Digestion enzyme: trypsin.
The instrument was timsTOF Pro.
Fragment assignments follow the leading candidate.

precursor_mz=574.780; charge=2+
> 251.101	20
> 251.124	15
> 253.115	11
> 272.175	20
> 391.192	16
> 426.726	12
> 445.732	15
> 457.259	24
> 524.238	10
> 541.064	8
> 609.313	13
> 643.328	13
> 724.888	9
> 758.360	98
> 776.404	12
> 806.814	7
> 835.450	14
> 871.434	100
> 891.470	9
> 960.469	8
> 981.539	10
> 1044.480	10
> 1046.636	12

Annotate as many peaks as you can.
ion	m/z
y2	272.18
y5	457.26
y6	643.33
y7	758.36
y8	871.43
b3	391.19

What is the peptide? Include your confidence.
NYLDWGAGPR
Confidence: secure

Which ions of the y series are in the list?
y2, y5, y6, y7 and y8.

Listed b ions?
b3.

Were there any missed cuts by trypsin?
No missed cleavages.

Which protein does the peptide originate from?
AAA family ATPase (BKM63_10895, A0A1J7CKL6), residues 249 to 258 (not unique: other genes encoding it, 1).